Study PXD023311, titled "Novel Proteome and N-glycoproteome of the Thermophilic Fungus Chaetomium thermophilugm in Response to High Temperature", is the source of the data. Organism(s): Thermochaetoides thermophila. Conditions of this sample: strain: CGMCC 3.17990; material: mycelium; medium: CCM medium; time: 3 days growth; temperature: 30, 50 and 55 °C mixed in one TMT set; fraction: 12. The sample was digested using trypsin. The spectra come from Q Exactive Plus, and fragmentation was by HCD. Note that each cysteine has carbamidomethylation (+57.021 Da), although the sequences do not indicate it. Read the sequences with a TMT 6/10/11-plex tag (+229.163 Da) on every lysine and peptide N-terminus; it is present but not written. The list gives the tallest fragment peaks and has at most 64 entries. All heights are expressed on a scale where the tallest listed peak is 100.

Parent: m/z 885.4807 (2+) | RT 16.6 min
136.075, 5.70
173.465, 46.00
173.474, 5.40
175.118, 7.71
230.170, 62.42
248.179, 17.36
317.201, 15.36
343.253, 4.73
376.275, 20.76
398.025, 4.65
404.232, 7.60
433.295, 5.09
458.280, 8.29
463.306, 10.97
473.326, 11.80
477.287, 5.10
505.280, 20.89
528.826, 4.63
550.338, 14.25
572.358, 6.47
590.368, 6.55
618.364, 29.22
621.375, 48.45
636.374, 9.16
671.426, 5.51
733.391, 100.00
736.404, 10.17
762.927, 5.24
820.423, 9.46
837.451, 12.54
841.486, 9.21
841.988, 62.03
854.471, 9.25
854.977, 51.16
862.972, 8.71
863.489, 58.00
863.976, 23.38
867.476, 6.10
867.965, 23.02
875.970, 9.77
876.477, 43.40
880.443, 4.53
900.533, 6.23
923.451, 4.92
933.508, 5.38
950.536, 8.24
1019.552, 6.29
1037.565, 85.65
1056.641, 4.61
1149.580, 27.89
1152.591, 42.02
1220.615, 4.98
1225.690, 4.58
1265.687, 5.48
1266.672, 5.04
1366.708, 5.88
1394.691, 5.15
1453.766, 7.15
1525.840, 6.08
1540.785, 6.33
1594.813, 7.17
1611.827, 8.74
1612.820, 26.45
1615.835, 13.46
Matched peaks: 733.391 -> b5, 1037.565 -> y8, 230.170 -> intact tag, 621.375 -> y4, 876.477 -> precursor-18^2, 1152.591 -> y9, 618.364 -> b4, 1149.580 -> b9, 505.280 -> b3, 376.275 -> y1, 317.201 -> b1, 550.338 -> y3, 837.451 -> y6, 463.306 -> y2, 736.404 -> y5, 820.423 -> b6, 950.536 -> y7, 404.232 -> b2, 1453.766 -> y12, 590.368 -> a4, 1019.552 -> y8-18, 933.508 -> b7, 1394.691 -> b12, 477.287 -> a3, 1220.615 -> b10
Call: SSTLN[+0.9840]SLTDASSK, confident
Formula: C68[13C]8H130N16[15N]2O29 | Precursor mass error: +0.5 ppm | Cleavages seen: 12 of 12 | Source protein: Putative GTP-binding protein (CTHT_0052700, G0SDR3) | Residues: 18-30 | Neutral mass: 1768.947 Da | Order taken from the database: none